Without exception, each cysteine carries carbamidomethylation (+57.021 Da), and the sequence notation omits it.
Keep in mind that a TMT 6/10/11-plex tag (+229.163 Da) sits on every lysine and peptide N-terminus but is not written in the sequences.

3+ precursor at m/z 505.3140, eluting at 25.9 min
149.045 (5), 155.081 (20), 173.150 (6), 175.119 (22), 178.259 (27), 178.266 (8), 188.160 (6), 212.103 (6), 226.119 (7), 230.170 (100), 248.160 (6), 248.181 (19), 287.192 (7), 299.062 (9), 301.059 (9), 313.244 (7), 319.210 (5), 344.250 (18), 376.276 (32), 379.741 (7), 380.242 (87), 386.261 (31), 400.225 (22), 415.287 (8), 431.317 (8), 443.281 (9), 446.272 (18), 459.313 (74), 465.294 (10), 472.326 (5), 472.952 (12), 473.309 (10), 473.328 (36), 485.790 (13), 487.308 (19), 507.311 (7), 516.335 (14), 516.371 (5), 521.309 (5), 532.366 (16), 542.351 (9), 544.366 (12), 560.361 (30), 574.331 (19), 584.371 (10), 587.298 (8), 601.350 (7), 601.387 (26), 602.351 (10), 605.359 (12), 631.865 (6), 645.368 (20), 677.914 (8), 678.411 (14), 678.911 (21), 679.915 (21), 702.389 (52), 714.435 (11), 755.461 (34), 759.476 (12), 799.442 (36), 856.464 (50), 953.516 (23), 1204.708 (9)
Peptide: GKDPNAPK [almost certain, 98%]
Modifications: only the fixed ones
Precursor mass error: -2.0 ppm
Intensity explained: 28%
Protein match: FACT complex subunit SSRP1 (Ssrp1, G3HRJ1)
Protein positions: 541-548
Protein's organism: Cricetulus griseus
Precursor neutral mass: 1512.920 Da
Residues whose order the peaks leave open: K2-D3, P4-N5
Interpreted peaks: 376.276: y(1), 473.328: y(2), 544.366: y(3), 755.461: y(5), 287.192: b(1), 759.476: b(3), 380.242: b(3)²⁺, 485.790: b(5)²⁺, 521.309: b(6)²⁺, 230.170: tag ion

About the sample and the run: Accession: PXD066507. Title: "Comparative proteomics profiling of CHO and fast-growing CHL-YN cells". Derived from Cricetulus griseus. Recorded for this sample: tmt channels: CHO-K1-IgG cells, CHL-YN-IgG cells, lung tissue (triplicates); fraction: 12. Protease for the digest: trypsin. Acquisition details: instrument Orbitrap Fusion Lumos, fragmentation HCD.